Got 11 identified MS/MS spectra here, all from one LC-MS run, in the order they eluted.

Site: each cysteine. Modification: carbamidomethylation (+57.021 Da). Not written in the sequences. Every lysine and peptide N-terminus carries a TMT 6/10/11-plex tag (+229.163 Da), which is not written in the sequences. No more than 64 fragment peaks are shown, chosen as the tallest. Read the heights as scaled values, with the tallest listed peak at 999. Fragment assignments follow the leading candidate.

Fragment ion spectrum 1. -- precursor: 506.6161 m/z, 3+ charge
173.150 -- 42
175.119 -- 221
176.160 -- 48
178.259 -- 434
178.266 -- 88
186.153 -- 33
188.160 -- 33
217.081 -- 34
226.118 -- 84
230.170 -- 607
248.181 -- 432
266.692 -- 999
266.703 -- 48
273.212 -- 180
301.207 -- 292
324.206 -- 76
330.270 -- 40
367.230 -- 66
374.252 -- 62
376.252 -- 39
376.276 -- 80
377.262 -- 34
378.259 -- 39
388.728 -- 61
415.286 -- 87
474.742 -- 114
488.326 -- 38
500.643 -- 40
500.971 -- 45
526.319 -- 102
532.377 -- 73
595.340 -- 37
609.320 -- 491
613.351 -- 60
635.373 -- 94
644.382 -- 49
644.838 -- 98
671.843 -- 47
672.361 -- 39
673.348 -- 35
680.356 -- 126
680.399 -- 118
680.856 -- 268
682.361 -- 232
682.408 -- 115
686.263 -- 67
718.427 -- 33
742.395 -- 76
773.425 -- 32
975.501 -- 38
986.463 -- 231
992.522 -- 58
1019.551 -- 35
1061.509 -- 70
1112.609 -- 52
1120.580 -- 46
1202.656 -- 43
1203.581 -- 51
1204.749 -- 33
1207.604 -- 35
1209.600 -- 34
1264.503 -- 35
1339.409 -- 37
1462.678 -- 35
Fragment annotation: y1 = 175.119, internal SE = 217.081, internal PQ = 226.118, intact tag = 230.170, y2++ = 266.692, a1 = 273.212, b1 = 301.207, y3++ = 324.206, y4++ = 388.728, b3 = 526.319, y2 = 532.377, b4-H2O = 595.340, y8++ = 609.320, b4 = 613.351, b8++ = 672.361, internal PQSEED = 686.263, b5 = 742.395, y6-NH3 = 975.501, b7 = 986.463, y6 = 992.522, y7 = 1120.580
Possible identities: {"APQSEEDKR": "99%"}
Modifications: only the fixed ones
Chemical formula: C58[13C]8H110N16[15N]2O22
Calculated mass: 1516.8251 Da
Precursor mass error: +0.9 ppm
Explained intensity: 52%
Backbone bonds with an ion: 8 of 8
Measured neutral mass: 1516.826 Da
Order not fixed by the main ion series: none

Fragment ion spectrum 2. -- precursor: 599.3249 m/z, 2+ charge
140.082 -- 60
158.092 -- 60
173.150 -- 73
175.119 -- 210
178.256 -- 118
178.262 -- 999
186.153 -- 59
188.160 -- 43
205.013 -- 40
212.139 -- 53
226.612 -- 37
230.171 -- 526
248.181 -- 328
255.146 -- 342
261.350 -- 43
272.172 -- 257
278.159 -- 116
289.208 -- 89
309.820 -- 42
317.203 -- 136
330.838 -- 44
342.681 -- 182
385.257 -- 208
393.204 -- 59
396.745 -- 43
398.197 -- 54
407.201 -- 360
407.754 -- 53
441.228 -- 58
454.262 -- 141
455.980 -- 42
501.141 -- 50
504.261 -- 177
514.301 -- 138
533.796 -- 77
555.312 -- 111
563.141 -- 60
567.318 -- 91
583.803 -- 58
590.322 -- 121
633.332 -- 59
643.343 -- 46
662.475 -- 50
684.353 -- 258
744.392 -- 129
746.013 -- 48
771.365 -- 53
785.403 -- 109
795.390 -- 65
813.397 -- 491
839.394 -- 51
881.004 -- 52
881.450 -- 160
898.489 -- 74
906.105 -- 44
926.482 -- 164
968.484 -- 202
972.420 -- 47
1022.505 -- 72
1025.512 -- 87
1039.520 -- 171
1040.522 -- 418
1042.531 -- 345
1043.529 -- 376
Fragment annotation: y1-NH3 = 158.092, y1 = 175.119, intact tag = 230.171, y2-NH3 = 255.146, y2 = 272.172, a1 = 289.208, b1 = 317.203, b4++ = 342.681, y3 = 385.257, b5-H2O++ = 398.197, b5++ = 407.201, y7++ = 441.228, b2 = 454.262, y4 = 514.301, b3 = 555.312, p-H2O++ = 590.322, y5 = 643.343, b4 = 684.353, y6 = 744.392, a5 = 785.403, b5-H2O = 795.390, b5 = 813.397, y7 = 881.450, a6 = 898.489, b6 = 926.482
Possible identities: {"SHTEELPR": "99%"}
Modifications: only the fixed ones
Chemical formula: C48[13C]4H85N14[15N]O17
Calculated mass: 1196.6352 Da
Precursor mass error: +0.0 ppm
Explained intensity: 48%
Backbone bonds with an ion: 7 of 7
Measured neutral mass: 1196.635 Da
Order not fixed by the main ion series: none

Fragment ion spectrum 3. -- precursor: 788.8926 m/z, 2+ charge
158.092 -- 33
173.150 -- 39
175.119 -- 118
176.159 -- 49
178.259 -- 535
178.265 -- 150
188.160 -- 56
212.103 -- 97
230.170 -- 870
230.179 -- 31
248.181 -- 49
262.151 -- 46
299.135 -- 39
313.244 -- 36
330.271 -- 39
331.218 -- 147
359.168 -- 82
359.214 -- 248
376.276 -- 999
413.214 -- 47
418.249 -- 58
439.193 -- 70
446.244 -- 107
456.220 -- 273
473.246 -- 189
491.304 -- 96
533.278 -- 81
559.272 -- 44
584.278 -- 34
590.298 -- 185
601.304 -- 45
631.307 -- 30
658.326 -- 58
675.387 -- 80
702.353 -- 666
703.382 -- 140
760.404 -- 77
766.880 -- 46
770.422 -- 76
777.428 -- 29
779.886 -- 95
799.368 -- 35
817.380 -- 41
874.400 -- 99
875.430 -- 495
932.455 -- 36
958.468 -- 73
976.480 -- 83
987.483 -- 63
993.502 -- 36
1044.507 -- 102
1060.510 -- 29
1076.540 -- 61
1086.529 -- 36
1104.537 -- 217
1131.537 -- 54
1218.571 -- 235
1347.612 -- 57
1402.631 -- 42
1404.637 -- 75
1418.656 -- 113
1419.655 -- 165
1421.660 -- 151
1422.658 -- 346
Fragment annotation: y1-NH3 = 158.092, y1 = 175.119, internal PN = 212.103, intact tag = 230.170, y2 = 262.151, internal PNS = 299.135, a1 = 331.218, y3-NH3 = 359.168, b1 = 359.214, a2 = 418.249, b2 = 446.244, y4-NH3 = 456.220, y4 = 473.246, b3 = 533.278, y5-NH3 = 584.278, b4 = 590.298, y5 = 601.304, a5 = 675.387, y6 = 702.353, b5 = 703.382, b6 = 760.404, p-H2O++ = 779.886, y7-H2O = 799.368, y7 = 817.380, y8 = 874.400, b7 = 875.430, b8-H2O = 958.468, b8 = 976.480, y9 = 987.483, y10 = 1044.507, a9 = 1076.540, b9-H2O = 1086.529, b9 = 1104.537, y11 = 1131.537, y12 = 1218.571
Possible identities: {"ESSGLGDTQPNSR": "99%"}
Modifications: only the fixed ones
Chemical formula: C60[13C]4H106N19[15N]O26
Calculated mass: 1575.7692 Da
Precursor mass error: +0.9 ppm
Explained intensity: 60%
Backbone bonds with an ion: 11 of 12
Measured neutral mass: 1575.771 Da
Order not fixed by the main ion series: P10-N11

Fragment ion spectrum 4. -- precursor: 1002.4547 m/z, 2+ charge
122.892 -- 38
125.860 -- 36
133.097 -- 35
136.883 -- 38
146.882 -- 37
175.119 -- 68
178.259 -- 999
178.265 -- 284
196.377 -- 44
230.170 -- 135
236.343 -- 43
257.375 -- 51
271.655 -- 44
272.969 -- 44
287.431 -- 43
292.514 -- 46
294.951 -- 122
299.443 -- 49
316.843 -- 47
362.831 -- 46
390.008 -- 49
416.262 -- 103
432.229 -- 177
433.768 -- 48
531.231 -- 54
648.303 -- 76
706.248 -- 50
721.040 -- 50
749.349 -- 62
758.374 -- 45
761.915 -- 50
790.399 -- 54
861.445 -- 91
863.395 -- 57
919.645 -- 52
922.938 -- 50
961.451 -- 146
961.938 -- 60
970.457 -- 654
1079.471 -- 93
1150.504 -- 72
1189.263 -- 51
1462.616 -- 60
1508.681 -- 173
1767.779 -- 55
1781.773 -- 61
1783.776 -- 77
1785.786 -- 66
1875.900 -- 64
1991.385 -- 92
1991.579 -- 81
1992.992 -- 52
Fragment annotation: y1 = 175.119, intact tag = 230.170, b2 = 432.229, b4 = 648.303, b5 = 749.349, y8-CH4SO = 790.399, y9-CH4SO = 861.445, b6 = 863.395, p-CH4SO++ = 970.457, b8 = 1079.471, b9 = 1150.504, y15-CH4SO = 1508.681
Possible identities: {"SDSETNSEASSSSM[Oxidation]ALR": "90%"}
Modifications: oxidation on M14
Chemical formula: C74[13C]4H131N22[15N]O36S
Calculated mass: 2002.8952 Da
Precursor mass error: -0.2 ppm
Explained intensity: 33%
Backbone bonds with an ion: 7 of 16
Measured neutral mass: 2002.895 Da
Order not fixed by the main ion series: S1-D2, S3-E4, S7-E8, S10-L16

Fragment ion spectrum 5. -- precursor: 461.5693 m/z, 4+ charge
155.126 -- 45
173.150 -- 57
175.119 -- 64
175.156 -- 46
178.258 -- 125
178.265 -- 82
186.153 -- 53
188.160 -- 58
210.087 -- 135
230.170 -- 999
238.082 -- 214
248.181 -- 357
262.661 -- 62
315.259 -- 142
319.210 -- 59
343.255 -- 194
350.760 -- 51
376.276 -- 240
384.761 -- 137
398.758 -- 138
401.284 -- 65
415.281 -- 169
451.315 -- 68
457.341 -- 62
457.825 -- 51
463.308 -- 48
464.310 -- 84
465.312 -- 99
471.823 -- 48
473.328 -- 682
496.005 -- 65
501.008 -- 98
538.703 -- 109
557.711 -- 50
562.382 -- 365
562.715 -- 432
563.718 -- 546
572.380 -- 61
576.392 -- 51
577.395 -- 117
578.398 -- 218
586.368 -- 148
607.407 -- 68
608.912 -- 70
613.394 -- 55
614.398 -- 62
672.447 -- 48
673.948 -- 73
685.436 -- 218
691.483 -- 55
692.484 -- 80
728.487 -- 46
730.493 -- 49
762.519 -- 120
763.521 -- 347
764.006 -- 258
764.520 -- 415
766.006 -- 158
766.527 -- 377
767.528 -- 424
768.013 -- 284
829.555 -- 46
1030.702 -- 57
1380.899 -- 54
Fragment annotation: intact tag = 230.170, a1 = 315.259, b1 = 343.255, b2++ = 350.760, y1 = 376.276, b3++ = 415.281, y4++ = 451.315, b4-NH3++ = 463.308, b4++ = 471.823, y2 = 473.328, y7+++ = 501.008, y6++ = 572.380, b3 = 829.555
Possible identities: {"IKEIAKPK": "99%"}
Modifications: only the fixed ones
Chemical formula: C75[13C]16H159N15[15N]4O19
Calculated mass: 1842.2478 Da
Precursor mass error: +0.2 ppm
Explained intensity: 28%
Backbone bonds with an ion: 6 of 7
Measured neutral mass: 1842.248 Da
Order not fixed by the main ion series: A5-K6

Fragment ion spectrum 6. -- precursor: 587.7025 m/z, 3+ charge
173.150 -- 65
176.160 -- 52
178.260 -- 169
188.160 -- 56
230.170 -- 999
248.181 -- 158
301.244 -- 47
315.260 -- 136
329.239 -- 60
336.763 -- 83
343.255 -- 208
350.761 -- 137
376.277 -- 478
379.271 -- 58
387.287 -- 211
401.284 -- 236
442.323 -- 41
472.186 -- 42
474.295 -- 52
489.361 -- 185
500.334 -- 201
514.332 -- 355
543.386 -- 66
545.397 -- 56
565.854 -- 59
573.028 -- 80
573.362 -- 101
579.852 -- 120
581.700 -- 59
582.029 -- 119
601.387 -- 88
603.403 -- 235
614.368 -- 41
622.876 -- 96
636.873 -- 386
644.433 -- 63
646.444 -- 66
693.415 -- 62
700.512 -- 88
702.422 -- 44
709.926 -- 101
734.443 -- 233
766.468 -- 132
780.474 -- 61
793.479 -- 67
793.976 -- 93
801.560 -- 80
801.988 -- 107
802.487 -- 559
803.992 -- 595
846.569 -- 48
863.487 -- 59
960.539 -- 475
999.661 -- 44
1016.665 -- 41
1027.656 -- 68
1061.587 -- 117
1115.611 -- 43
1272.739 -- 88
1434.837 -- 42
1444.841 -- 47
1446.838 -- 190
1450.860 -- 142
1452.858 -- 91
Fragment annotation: intact tag = 230.170, a1 = 315.260, b1 = 343.255, b2++ = 350.761, y1 = 376.277, b3++ = 401.284, internal PEMN = 472.186, y2 = 489.361, b5++ = 514.332, b6++ = 579.852, p-H2O+++ = 581.700, p-NH3+++ = 582.029, y3 = 603.403, b7++ = 636.873, b8++ = 693.415, b2 = 700.512, y8++ = 709.926, y4 = 734.443, b3 = 801.560, y5 = 863.487, y6 = 960.539, a5 = 999.661, b5 = 1027.656, y7 = 1061.587, b7 = 1272.739
Possible identities: {"LKTPEMNIK": "99%"}
Modifications: only the fixed ones
Chemical formula: C71[13C]12H144N15[15N]3O20S
Calculated mass: 1760.0839 Da
Precursor mass error: +1.0 ppm
Explained intensity: 54%
Backbone bonds with an ion: 8 of 8
Measured neutral mass: 1760.086 Da
Order not fixed by the main ion series: none

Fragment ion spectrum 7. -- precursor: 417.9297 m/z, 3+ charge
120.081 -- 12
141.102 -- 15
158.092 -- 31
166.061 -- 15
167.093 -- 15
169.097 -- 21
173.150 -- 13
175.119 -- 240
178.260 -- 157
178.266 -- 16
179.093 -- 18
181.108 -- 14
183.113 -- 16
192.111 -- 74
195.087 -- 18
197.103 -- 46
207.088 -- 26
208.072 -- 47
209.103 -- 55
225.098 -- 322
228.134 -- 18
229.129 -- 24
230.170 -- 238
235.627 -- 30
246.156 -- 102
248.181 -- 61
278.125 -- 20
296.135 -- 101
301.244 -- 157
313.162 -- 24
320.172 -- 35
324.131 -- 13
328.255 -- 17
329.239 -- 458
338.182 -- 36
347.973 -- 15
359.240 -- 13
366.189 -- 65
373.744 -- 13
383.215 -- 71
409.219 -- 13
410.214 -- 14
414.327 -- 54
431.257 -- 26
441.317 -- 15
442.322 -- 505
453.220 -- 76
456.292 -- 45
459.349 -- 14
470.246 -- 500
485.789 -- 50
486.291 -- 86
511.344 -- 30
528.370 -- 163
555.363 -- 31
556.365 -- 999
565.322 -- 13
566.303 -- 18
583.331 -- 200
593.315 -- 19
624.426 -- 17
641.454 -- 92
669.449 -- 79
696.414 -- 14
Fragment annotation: y1-NH3 = 158.092, y1 = 175.119, internal HA-CO = 181.108, y3++ = 192.111, internal SH-CO = 197.103, internal SH-H2O = 207.088, internal HA = 209.103, internal SH = 225.098, internal LN = 228.134, y2-NH3 = 229.129, intact tag = 230.170, y4++ = 235.627, y2 = 246.156, internal SHA-H2O = 278.125, internal SHA = 296.135, a1 = 301.244, internal ISH-H2O = 320.172, b1 = 329.239, internal ISH = 338.182, y3-NH3 = 366.189, y3 = 383.215, internal ISHA = 409.219, a2 = 414.327, b2 = 442.322, y4-NH3 = 453.220, y4 = 470.246, a3 = 528.370, b3 = 556.365, y5-H2O = 565.322, y5-NH3 = 566.303, y5 = 583.331, a4 = 641.454, b4 = 669.449, y6 = 696.414
Possible identities: {"VLNIISHAR": "99%"}
Modifications: only the fixed ones
Chemical formula: C53[13C]4H99N16[15N]O14
Calculated mass: 1250.7662 Da
Precursor mass error: +0.9 ppm
Explained intensity: 85%
Backbone bonds with an ion: 8 of 8
Measured neutral mass: 1250.767 Da
Order not fixed by the main ion series: none

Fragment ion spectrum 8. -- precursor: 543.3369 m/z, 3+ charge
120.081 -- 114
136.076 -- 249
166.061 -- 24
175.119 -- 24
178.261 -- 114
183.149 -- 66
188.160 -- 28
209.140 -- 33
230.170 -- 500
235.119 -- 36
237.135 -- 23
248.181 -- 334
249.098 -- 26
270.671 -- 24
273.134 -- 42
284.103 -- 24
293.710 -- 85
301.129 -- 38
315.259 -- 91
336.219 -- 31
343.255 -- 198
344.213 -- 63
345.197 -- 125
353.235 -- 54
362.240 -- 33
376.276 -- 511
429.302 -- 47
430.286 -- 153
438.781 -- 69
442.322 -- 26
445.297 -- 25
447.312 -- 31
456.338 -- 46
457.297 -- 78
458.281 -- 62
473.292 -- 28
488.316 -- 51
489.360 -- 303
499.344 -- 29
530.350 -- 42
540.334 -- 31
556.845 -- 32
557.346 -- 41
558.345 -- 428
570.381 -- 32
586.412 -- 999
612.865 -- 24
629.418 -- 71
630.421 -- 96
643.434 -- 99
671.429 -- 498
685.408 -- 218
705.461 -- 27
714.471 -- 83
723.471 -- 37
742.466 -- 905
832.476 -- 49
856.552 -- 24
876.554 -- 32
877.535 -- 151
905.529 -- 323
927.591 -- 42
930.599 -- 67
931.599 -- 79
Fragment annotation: imm(Y) = 136.076, intact tag = 230.170, internal HP = 235.119, internal YH-CO = 273.134, y3++ = 293.710, internal YH = 301.129, a1 = 315.259, b1 = 343.255, y4++ = 362.240, y1 = 376.276, b2 = 430.286, y2 = 489.360, a3 = 530.350, b3-H2O = 540.334, b3 = 558.345, y3 = 586.412, a4 = 643.434, b4 = 671.429, y4-H2O = 705.461, a5 = 714.471, y4 = 723.471, b5 = 742.466, a6 = 877.535, b6 = 905.529
Possible identities: {"LSQLAYHPLK": "99%"}
Modifications: only the fixed ones
Chemical formula: C71[13C]8H128N16[15N]2O18
Calculated mass: 1626.9863 Da
Precursor mass error: +1.6 ppm
Explained intensity: 71%
Backbone bonds with an ion: 9 of 9
Measured neutral mass: 1626.989 Da
Order not fixed by the main ion series: none

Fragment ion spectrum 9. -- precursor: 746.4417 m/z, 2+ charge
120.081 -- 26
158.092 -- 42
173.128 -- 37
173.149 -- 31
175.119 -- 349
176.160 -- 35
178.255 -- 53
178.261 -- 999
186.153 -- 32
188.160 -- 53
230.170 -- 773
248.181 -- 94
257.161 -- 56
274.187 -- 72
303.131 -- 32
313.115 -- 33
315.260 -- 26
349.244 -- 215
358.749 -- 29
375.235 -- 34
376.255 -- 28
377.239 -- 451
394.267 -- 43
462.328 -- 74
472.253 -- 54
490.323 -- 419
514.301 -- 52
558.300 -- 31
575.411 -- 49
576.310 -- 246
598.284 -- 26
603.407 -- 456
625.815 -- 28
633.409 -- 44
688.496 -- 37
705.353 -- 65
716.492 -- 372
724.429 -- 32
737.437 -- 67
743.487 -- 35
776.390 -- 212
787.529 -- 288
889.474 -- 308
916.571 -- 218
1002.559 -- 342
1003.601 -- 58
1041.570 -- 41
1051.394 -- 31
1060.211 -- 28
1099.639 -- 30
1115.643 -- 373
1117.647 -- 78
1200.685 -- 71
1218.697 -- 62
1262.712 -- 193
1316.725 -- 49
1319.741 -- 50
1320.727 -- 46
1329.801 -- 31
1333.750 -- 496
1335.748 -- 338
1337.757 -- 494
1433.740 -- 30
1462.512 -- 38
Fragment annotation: imm(F) = 120.081, y1-NH3 = 158.092, y1 = 175.119, intact tag = 230.170, y2-NH3 = 257.161, y2 = 274.187, internal SNT = 303.131, a1 = 349.244, y3 = 375.235, b1 = 377.239, a2 = 462.328, y4-NH3 = 472.253, b2 = 490.323, y5-H2O = 558.300, a3 = 575.411, y5 = 576.310, b3 = 603.407, a4 = 688.496, y6 = 705.353, b4 = 716.492, p-H2O++ = 737.437, y7 = 776.390, b5 = 787.529, y8 = 889.474, b6 = 916.571, y9 = 1002.559, b7 = 1003.601, b8-H2O = 1099.639, y10 = 1115.643, b8 = 1117.647, b9-H2O = 1200.685, b9 = 1218.697
Possible identities: {"FLLLAESNTVR": "99%"}
Modifications: only the fixed ones
Chemical formula: C65[13C]4H115N16[15N]O19
Calculated mass: 1490.8660 Da
Precursor mass error: +1.9 ppm
Explained intensity: 63%
Backbone bonds with an ion: 10 of 10
Measured neutral mass: 1490.869 Da
Order not fixed by the main ion series: none

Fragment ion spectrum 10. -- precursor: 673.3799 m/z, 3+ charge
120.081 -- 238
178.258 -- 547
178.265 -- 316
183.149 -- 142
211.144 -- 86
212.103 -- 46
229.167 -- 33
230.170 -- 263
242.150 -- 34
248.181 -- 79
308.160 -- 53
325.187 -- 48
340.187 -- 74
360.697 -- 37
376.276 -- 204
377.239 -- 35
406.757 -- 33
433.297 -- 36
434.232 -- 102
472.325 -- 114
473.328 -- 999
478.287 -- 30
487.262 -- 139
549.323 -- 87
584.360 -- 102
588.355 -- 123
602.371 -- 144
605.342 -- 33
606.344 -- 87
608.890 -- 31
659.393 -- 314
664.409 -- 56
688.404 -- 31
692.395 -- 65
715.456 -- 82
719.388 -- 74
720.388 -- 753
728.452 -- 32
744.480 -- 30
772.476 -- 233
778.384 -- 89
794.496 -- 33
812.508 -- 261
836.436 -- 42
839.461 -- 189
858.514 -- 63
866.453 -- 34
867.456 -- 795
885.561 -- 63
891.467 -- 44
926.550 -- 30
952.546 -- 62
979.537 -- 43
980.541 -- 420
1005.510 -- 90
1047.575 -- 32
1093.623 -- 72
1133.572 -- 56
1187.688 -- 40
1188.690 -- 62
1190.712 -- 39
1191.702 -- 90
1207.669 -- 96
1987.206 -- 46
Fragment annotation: intact tag = 230.170, y6++ = 308.160, y5 = 487.262, b4 = 588.355, b5 = 659.393, a6 = 744.480, b6 = 772.476, y7 = 778.384, b7 = 885.561, y8 = 891.467, y9 = 1005.510, y10 = 1133.572
Possible identities: {"STVAALLQNLYQPTGGR": "90%"}
Modifications: only the fixed ones
Chemical formula: C86[13C]4H149N24[15N]O27
Calculated mass: 2017.1159 Da
Precursor mass error: +1.0 ppm
Explained intensity: 17%
Backbone bonds with an ion: 9 of 16
Measured neutral mass: 2017.118 Da
Order not fixed by the main ion series: S1-A4, P13-R17
Apparently also in the isolation window: FTAGNFLINPLEPK (3+), giving y1 = 376.276, y2 = 473.328, b2 = 478.287, b3 = 549.323, y3 = 602.371, b4 = 606.344, y4 = 715.456, b5 = 720.388, y5 = 812.508, b6 = 867.456, y6 = 926.550, b7 = 980.541, b8 = 1093.623, b9 = 1207.669

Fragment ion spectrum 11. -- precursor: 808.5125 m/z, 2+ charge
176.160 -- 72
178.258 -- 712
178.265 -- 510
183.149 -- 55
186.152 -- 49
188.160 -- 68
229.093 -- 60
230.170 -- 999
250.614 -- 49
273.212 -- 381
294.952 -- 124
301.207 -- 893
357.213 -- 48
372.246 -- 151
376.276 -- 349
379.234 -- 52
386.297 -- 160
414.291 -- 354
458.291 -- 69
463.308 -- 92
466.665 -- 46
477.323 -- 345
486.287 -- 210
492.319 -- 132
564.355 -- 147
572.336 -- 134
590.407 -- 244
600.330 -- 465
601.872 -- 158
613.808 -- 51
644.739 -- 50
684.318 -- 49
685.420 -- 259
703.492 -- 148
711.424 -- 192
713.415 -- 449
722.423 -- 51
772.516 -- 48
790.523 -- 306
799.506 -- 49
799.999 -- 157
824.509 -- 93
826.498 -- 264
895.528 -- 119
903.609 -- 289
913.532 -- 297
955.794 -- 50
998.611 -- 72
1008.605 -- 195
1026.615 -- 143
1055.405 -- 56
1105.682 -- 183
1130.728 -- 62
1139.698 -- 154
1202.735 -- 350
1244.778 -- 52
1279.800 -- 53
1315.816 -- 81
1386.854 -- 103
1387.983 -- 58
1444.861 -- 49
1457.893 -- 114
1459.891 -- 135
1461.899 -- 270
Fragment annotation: internal NN = 229.093, intact tag = 230.170, a1 = 273.212, b1 = 301.207, b2 = 372.246, y1 = 376.276, a3 = 458.291, y2 = 477.323, b3 = 486.287, a4 = 572.336, y3 = 590.407, b4 = 600.330, a5 = 685.420, y4 = 703.492, b5 = 713.415, y5-H2O = 772.516, y5 = 790.523, p-H2O++ = 799.506, p-NH3++ = 799.999, b6 = 826.498, b7-H2O = 895.528, y6 = 903.609, b7 = 913.532, b8-H2O = 1008.605, b8 = 1026.615, y8 = 1130.728, b9 = 1139.698, y9 = 1244.778, y10 = 1315.816
Possible identities: {"AANNILSLLTK": "99%"}
Modifications: only the fixed ones
Chemical formula: C67[13C]8H132N16[15N]2O20
Calculated mass: 1615.0074 Da
Precursor mass error: +1.9 ppm
Explained intensity: 61%
Backbone bonds with an ion: 10 of 10
Measured neutral mass: 1615.010 Da
Order not fixed by the main ion series: none

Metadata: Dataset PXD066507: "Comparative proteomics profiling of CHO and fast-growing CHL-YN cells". Species sampled: Cricetulus griseus. Recorded for this sample: tmt channels: CHO-K1-IgG cells, CHL-YN-IgG cells, lung tissue (triplicates); fraction: 23. Cleaved with trypsin. Instrument: Orbitrap Fusion Lumos; fragmentation: HCD.